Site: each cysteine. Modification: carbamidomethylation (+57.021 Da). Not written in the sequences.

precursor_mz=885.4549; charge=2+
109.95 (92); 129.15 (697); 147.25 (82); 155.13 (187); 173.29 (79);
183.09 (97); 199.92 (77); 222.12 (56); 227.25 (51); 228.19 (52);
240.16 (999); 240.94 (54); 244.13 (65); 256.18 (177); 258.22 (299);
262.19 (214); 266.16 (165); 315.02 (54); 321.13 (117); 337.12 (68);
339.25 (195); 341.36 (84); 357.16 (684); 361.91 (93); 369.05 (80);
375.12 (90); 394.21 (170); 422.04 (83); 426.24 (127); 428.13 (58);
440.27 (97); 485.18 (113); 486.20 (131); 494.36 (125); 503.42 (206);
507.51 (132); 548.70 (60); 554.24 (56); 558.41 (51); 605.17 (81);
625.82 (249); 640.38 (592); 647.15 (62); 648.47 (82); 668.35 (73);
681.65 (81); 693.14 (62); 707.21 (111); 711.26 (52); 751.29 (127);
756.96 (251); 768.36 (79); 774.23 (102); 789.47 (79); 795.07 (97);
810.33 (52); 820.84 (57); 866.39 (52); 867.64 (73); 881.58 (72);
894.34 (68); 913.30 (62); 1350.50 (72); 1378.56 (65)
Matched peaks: 147.25 = y1 +K; 262.19 = y2 +D; 375.12 = y3 +L; 503.42 = y4 +Q; 640.38 = y5 +H; 768.36 = y6 +Q; 881.58 = y7 +L; 756.96 = y13++; 258.22 = b2 +EK; 357.16 = b3 +V; 129.15 = y1-H2O; 244.13 = y2-H2O; 486.20 = y4-NH3; 240.16 = b2-H2O; 339.25 = b3-H2O; 440.27 = b4-H2O; 554.24 = b5-H2O; 1378.56 = b12-NH3
Interpretation: EKVTNSTELQHQLDK
Confidence in the match: confident, 99%
Monoisotopic mass: 1768.8955 Da; Bond coverage: 9 of 14; Precursor neutral mass: 1768.895 Da

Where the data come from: Protease used: trypsin. Acquisition instrument: Orbitrap Fusion Lumos. Low-resolution MS/MS; allow 0.5 m/z on fragment masses.